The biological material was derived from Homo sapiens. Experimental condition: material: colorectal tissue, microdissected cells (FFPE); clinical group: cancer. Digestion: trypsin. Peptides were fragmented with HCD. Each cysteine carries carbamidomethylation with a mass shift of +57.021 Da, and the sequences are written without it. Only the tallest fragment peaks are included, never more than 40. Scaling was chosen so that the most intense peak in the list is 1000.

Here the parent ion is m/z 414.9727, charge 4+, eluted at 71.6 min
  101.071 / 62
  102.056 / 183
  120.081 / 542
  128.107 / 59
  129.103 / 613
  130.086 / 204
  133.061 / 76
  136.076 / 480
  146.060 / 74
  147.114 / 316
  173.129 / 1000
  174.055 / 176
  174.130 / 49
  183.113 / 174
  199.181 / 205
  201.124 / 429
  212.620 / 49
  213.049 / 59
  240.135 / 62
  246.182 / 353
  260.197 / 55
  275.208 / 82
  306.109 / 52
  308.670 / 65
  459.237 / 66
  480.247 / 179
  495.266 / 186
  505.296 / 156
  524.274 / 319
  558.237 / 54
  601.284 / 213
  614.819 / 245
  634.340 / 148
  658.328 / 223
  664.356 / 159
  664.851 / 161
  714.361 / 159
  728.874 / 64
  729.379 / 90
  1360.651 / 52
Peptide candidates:
1. TVEVGRAYFETEKK (0.99)
Chemical formula: C74H117N19O24
Monoisotopic mass: 1655.8519 Da
Mass error: +5.9 ppm
Ion assignments:
  101.071 / 62 = ?
  102.056 / 183 = E immonium
  120.081 / 542 = F immonium
  128.107 / 59 = ?
  129.103 / 613 = y1-H2O
  130.086 / 204 = y1-NH3
  133.061 / 76 = ?
  136.076 / 480 = Y immonium
  146.060 / 74 = ?
  147.114 / 316 = y1
  173.129 / 1000 = a2
  174.055 / 176 = ?
  174.130 / 49 = a2 M+1
  183.113 / 174 = b2-H2O
  199.181 / 205 = ?
  201.124 / 429 = b2
  212.620 / 49 = ?
  213.049 / 59 = ?
  240.135 / 62 = ?
  246.182 / 353 = ?
  260.197 / 55 = ?
  275.208 / 82 = y2
  306.109 / 52 = ?
  308.670 / 65 = y5-H2O²⁺
  459.237 / 66 = ?
  480.247 / 179 = ?
  495.266 / 186 = ?
  505.296 / 156 = y4
  524.274 / 319 = ?
  558.237 / 54 = ?
  601.284 / 213 = ?
  614.819 / 245 = y10²⁺
  634.340 / 148 = y5
  658.328 / 223 = ?
  664.356 / 159 = y11²⁺
  664.851 / 161 = ?
  714.361 / 159 = ?
  728.874 / 64 = y12²⁺
  729.379 / 90 = y12²⁺ M+1
  1360.651 / 52 = ?